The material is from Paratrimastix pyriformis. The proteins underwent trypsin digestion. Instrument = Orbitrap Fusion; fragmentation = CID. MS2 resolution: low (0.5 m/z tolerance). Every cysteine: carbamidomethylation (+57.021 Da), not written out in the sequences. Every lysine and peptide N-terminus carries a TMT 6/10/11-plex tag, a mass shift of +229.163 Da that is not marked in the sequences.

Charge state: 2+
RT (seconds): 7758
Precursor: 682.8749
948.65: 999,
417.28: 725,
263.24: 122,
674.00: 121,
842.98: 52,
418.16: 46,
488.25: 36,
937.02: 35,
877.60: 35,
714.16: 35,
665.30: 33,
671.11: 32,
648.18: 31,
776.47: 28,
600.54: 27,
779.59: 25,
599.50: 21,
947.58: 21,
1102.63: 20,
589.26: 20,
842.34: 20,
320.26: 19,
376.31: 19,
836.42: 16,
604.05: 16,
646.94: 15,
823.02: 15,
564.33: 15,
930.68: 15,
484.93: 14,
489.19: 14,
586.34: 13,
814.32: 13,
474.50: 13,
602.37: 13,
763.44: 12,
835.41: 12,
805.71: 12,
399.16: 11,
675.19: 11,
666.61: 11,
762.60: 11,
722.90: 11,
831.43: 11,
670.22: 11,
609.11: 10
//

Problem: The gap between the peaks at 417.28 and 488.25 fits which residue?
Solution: The step is 70.97; alanine (A) has residue mass 71.04 and matches it.

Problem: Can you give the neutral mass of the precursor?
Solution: Multiplying (m/z − 1.00728) by 2 gives a neutral mass of 1363.735 Da.

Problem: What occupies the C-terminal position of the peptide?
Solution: F (phenylalanine).

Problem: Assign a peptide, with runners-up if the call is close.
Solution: {"TVAFQTAPGPF": "confident"}

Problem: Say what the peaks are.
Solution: 263.24 = y2, 417.28 = y4, 488.25 = y5, 589.26 = y6, 776.47 = b5, 877.60 = b6, 948.65 = b7, 1102.63 = b9, 674.00 = precursor-H2O^2, 418.16 = y4 M+1, 489.19 = y5 M+1

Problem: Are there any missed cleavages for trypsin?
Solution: None were missed.

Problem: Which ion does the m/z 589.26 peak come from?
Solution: The peak at m/z 589.26 is assigned to y6, which represents the last 6 residues (TAPGPF), charge 1+.

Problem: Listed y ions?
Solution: y2, y4, y5 and y6.

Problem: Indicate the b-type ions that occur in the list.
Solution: b5, b6, b7 and b9.